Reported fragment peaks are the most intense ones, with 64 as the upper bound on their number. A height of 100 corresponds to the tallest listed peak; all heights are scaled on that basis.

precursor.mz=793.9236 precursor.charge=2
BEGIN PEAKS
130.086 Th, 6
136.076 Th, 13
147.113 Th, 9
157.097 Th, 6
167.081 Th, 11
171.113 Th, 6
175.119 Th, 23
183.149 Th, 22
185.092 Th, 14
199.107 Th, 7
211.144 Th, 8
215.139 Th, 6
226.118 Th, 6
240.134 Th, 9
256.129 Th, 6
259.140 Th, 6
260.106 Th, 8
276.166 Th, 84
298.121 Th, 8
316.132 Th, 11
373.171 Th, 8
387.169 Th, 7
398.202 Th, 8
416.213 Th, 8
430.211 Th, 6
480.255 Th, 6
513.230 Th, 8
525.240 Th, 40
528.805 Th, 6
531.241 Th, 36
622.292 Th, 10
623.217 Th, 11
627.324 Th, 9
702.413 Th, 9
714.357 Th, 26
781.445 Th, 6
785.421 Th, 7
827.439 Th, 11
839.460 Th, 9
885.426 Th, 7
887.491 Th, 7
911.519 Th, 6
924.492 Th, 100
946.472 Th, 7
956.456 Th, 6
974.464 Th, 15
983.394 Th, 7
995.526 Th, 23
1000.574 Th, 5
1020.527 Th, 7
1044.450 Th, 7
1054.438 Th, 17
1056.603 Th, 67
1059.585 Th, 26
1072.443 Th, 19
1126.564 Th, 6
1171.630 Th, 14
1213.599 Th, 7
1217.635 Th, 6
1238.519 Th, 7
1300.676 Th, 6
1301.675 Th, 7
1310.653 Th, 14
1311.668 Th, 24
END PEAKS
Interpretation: ASKEDPKEVLVDTR - fairly confident, 90%
Modifications: none
Calculated mass: 1585.8312 Da
Share of listed intensity explained: 35%
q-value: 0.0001
Species: Mus musculus
Measured neutral mass: 1585.833 Da
Annotation:
175.12 → y1
259.14 → y2-NH3
276.17 → y2
373.17 → int. KED
398.20 → b4-H2O
416.21 → b4
513.23 → b5-H2O
528.81 → y9^2
531.24 → b5
702.41 → y6
885.43 → b8
1056.60 → y9
1171.63 → y10
1300.68 → y11
1301.68 → y11+i
1311.67 → b12

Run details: The sample comes from Mus musculus. Sample conditions: strain: AML12; material: hepatocyte cell line cells; genotype: doxycycline-inducible Uhrf2-BioID; treatment: doxycycline + MG-132; dose: doxycycline 10 ug/ml, MG-132 5 uM; medium: DMEM, 10% FBS, 1% penicillin/streptomycin, 50 uM biotin; extract: streptavidin pull-down of biotinylated proteins. The digestion used trypsin. The peptides were measured on Q Exactive HF.